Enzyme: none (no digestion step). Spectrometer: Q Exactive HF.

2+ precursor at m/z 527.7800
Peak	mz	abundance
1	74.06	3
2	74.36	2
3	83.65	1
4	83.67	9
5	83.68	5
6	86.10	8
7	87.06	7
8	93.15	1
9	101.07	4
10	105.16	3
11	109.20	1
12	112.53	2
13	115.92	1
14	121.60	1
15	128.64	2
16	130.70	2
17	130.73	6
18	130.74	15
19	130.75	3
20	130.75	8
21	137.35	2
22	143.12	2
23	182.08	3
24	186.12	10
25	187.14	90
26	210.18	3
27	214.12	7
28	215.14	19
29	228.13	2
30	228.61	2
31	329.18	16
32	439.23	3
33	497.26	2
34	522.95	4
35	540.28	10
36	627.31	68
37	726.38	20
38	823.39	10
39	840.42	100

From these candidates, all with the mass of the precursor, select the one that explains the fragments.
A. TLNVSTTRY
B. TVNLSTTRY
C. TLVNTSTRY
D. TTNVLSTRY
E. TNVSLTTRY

Answer: A
Totals of matched b and y ions: 8 for A, 4 for B, 5 for C, 2 for D and 3 for E.

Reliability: 0.99
Peak identities:
a1	74.06
immonium L/I	86.10
immonium N	87.06
y1	182.08
int(NV-CO)	186.12
a2	187.14
int(NV)	214.12
b2	215.14
int(LN)	228.13
b3	329.18
y3	439.23
y4	540.28
y5	627.31
y6	726.38
y7-NH3	823.39
y7	840.42